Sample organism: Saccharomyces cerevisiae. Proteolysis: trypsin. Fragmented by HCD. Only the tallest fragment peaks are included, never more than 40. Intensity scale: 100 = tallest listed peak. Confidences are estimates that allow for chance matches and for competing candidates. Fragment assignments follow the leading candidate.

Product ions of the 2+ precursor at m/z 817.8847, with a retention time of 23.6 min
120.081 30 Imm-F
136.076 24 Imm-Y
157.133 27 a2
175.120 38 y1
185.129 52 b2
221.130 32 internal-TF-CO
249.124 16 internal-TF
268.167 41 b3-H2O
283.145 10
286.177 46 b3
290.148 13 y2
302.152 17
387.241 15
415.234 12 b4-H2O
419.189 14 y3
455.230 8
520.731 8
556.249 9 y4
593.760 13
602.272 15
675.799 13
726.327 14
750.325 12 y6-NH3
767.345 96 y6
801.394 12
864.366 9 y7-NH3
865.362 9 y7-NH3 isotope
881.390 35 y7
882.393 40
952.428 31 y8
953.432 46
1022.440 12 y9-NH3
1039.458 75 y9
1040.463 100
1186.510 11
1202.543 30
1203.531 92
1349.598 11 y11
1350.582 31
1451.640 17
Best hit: LATFYSANPNHEDR (near certain)
Modifications: none; Elemental formula: C71H103N21O24; Share of listed intensity explained: 57%; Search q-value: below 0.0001; Protein's organism: Saccharomyces cerevisiae; Precursor neutral mass: 1633.755 Da; Stretches of unproven order: L1-A2, F4-Y5, P9-N10